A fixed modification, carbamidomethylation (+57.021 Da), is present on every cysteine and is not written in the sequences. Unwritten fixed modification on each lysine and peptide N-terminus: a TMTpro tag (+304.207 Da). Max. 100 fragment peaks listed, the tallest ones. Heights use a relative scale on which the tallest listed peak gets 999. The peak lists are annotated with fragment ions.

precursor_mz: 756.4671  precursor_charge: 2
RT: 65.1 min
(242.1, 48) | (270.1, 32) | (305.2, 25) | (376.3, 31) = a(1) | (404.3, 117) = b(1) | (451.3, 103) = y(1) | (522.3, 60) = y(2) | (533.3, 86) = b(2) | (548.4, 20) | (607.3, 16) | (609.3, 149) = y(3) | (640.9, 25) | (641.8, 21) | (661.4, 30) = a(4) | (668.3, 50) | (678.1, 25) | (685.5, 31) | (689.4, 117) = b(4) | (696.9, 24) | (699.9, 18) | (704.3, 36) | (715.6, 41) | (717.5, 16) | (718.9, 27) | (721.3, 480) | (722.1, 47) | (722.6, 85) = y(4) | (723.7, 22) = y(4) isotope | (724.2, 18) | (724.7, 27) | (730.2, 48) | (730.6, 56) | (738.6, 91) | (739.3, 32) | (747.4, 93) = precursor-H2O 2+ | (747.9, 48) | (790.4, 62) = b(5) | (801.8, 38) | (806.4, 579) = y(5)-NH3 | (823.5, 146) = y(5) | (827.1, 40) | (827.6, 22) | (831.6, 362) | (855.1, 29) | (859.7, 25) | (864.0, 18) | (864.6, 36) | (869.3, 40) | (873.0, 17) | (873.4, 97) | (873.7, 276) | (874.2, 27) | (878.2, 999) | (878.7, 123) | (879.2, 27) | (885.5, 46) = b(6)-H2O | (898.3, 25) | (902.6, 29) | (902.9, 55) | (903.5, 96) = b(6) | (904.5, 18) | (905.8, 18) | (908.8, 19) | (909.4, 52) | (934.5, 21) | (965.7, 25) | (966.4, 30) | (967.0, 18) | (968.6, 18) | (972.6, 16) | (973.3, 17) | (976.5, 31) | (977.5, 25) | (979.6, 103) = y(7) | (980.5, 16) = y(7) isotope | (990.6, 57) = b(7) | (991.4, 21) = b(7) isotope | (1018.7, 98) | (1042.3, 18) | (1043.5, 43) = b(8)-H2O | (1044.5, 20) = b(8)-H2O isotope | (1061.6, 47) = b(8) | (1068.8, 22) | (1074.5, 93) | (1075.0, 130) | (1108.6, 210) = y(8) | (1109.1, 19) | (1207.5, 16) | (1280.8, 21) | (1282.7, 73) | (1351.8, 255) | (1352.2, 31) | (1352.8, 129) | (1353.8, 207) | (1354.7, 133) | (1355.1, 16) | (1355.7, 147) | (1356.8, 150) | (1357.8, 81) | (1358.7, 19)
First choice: VEGVTLSAK
P(correct): 99%
PTMs: only the fixed ones
Monoisotopic mass: 1510.9216 Da
Mass error: -1.3 ppm
Cleavages seen: 7 of 8
Protein match: Geranyl diphosphate 2-C-methyltransferase (KY5_0685, A0A291Q2F3)
Residues: 128-136

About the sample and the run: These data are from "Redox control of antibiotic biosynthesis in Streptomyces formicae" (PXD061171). The sample material stems from Streptomyces formicae. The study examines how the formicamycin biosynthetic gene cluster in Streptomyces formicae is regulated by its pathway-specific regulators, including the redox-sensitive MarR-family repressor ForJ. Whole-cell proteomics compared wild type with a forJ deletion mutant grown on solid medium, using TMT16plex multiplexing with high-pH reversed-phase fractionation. Conditions of this sample: material: whole-cell biomass; medium: SFM agar; time: 5 days growth. The peptides result from digestion with trypsin. Instrument: Orbitrap Eclipse, CID. Expect fragment mass errors of up to 0.5 m/z.